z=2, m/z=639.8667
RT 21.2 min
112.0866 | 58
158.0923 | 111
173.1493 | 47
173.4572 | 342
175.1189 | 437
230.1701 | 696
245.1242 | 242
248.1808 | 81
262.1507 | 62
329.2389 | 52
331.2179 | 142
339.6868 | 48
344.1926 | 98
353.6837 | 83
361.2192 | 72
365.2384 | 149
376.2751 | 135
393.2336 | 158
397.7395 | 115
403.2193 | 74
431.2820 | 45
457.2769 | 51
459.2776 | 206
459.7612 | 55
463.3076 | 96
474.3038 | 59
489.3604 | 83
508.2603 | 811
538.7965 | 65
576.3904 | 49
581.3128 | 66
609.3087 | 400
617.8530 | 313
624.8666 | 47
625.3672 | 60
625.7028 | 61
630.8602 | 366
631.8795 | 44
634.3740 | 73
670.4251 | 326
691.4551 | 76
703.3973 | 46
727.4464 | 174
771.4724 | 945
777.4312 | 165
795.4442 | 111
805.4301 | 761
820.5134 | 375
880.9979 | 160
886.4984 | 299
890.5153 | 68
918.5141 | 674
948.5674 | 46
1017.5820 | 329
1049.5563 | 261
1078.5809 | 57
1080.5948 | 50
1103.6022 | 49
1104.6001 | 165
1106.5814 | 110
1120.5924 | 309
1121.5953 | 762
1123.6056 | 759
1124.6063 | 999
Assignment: (+229.16)-YDTPVLVSR [99%]
Modifications: a TMT 6/10/11-plex tag on the N-terminus
Error: +0.5 ppm
Matched intensity: 52%
Bond coverage: 7 of 8
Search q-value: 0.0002
Protein match: Axonemal dynein light intermediate polypeptide 1 (DNALI1, O14645)
Protein positions: 11-19
Species: Homo sapiens
Measured neutral mass: 1277.719 Da
Explained peaks:
112.0866 | 58 immonium R-NH3
158.0923 | 111 y(1)-NH3+
173.1493 | 47 unassigned
173.4572 | 342 unassigned
175.1189 | 437 y(1)+
230.1701 | 696 tag ion
245.1242 | 242 y(2)-NH3+
248.1808 | 81 unassigned
262.1507 | 62 y(2)+
329.2389 | 52 unassigned
331.2179 | 142 unassigned
339.6868 | 48 unassigned
344.1926 | 98 y(3)-NH3+
353.6837 | 83 unassigned
361.2192 | 72 y(3)+
365.2384 | 149 a(1)+
376.2751 | 135 unassigned
393.2336 | 158 b(1)+
397.7395 | 115 unassigned
403.2193 | 74 unassigned
431.2820 | 45 unassigned
457.2769 | 51 y(4)-NH3+
459.2776 | 206 unassigned
459.7612 | 55 unassigned
463.3076 | 96 unassigned
474.3038 | 59 y(4)+
489.3604 | 83 unassigned
508.2603 | 811 b(2)+
538.7965 | 65 unassigned
576.3904 | 49 unassigned
581.3128 | 66 a(3)+
609.3087 | 400 b(3)+
617.8530 | 313 unassigned
624.8666 | 47 unassigned
625.3672 | 60 unassigned
625.7028 | 61 unassigned
630.8602 | 366 parent-H2O++
631.8795 | 44 unassigned
634.3740 | 73 unassigned
670.4251 | 326 y(6)+
691.4551 | 76 unassigned
703.3973 | 46 unassigned
727.4464 | 174 unassigned
771.4724 | 945 y(7)+
777.4312 | 165 a(5)+
795.4442 | 111 unassigned
805.4301 | 761 b(5)+
820.5134 | 375 unassigned
880.9979 | 160 unassigned
886.4984 | 299 y(8)+
890.5153 | 68 a(6)+
918.5141 | 674 b(6)+
948.5674 | 46 unassigned
1017.5820 | 329 b(7)+
1049.5563 | 261 unassigned
1078.5809 | 57 unassigned
1080.5948 | 50 unassigned
1103.6022 | 49 unassigned
1104.6001 | 165 unassigned
1106.5814 | 110 unassigned
1120.5924 | 309 unassigned
1121.5953 | 762 unassigned
1123.6056 | 759 unassigned
1124.6063 | 999 unassigned

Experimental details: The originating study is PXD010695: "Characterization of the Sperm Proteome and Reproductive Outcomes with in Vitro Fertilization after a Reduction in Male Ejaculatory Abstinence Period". Sample source (organism): Homo sapiens. Sample conditions: material: sperm from semen; clinical group: normal. Enzyme used for proteolysis: trypsin. Fragmentation: HCD; instrument: Orbitrap Fusion.